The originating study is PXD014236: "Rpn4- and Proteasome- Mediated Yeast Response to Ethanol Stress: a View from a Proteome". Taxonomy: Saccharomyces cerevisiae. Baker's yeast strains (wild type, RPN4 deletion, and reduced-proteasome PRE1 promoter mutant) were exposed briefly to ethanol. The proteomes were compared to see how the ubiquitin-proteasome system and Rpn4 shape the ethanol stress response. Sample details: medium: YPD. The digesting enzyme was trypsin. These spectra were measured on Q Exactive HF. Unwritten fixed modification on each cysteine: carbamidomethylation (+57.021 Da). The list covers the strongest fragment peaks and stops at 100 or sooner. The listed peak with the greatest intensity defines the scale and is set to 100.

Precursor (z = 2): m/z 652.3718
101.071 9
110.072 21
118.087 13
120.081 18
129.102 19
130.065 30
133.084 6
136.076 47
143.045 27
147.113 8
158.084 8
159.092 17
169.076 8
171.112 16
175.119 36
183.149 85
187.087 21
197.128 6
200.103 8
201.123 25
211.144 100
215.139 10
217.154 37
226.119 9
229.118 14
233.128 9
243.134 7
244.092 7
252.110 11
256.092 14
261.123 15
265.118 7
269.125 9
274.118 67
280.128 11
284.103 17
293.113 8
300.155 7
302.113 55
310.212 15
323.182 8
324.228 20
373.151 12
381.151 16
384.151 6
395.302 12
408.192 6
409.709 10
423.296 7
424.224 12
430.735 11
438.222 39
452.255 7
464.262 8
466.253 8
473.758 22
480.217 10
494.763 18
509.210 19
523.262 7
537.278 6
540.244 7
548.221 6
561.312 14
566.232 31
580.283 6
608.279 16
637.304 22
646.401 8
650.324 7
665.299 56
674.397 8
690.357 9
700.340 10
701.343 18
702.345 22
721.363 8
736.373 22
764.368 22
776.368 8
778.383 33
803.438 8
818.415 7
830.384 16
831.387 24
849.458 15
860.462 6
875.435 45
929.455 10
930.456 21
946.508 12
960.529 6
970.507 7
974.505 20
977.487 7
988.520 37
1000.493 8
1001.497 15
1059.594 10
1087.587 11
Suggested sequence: LPLVGGHEGAGVVV (secure, 99%)
Mods: none; Theoretical neutral mass: 1302.7296 Da; Error: -0.4 ppm; Matched intensity: 28%; Backbone bonds with an ion: 10 of 13; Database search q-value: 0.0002; Precursor neutral mass: 1302.729 Da; Specificity: one end was not made by the enzyme; Order taken from the database: L1-P2, G5-H7
Annotation:
118.087 → y1
217.154 → y2
211.144 → b2
324.228 → b3
423.296 → b4
674.397 → b7
803.438 → b8
860.462 → b9
430.735 → b9^2
466.253 → b10^2
988.520 → b11
494.763 → b11^2
1087.587 → b12
970.507 → b11-H2O
183.149 → a2
395.302 → a4
646.401 → a7
960.529 → a11
1059.594 → a12
252.110 → int GGH
310.212 → int PLV
381.151 → int GGHE
561.312 → int PLVGGH
110.072 → imm H